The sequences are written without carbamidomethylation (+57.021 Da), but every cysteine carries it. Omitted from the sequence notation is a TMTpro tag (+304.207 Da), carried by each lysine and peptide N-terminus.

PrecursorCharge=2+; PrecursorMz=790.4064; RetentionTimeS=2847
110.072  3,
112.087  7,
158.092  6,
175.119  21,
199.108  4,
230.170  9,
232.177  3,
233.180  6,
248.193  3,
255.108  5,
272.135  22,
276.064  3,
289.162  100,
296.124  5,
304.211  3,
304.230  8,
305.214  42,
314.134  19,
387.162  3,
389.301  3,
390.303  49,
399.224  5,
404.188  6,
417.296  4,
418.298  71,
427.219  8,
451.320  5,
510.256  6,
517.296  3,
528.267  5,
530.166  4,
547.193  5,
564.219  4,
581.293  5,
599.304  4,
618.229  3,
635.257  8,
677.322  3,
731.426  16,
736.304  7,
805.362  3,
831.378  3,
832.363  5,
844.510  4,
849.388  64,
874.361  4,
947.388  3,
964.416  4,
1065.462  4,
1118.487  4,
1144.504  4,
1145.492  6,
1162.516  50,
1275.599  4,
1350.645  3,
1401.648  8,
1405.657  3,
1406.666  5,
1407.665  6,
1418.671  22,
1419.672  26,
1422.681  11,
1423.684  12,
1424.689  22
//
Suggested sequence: LPTDLTACDNR - 0.99
Modified residues: only the fixed ones | Formula: C59[13C]7H111N17[15N]2O23S | Calculated mass: 1578.7996 Da | Error: -0.9 ppm | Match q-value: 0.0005 | Protein match: NudC domain-containing protein 1 (NUDCD1, Q96RS6) | Location: 104-114 | Measured neutral mass: 1578.798 Da | Order not shown by the fragments: none
Peak identities: 112.09: imm(R-NH3) | 158.09: y1-NH3 | 175.12: y1 | 199.11: int(PT) | 272.14: y2-NH3 | 276.06: int(CD) | 289.16: y2 | 296.12: int(PTD-H2O) | 305.21: cleaved tag | 314.13: int(PTD) | 387.16: y3-NH3 | 390.30: a1 | 404.19: y3 | 418.30: b1 | 427.22: int(PTDL) | 528.27: int(PTDLT) | 547.19: y4-NH3 | 564.22: y4 | 599.30: int(PTDLTA) | 618.23: y5-NH3 | 635.26: y5 | 731.43: b4 | 736.30: y6 | 831.38: y7-H2O | 832.36: y7-NH3 | 844.51: b5 | 849.39: y7 | 947.39: y8-NH3 | 964.42: y8 | 1065.46: y9 | 1144.50: y10-H2O | 1145.49: y10-NH3 | 1162.52: y10

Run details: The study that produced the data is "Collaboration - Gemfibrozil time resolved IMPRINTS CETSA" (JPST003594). In terms of species, the sample is from Homo sapiens. Sample conditions: strain: PC3; fraction: 8. Protease for the digest: trypsin. Mass spectrometer Q Exactive, fragmentation HCD.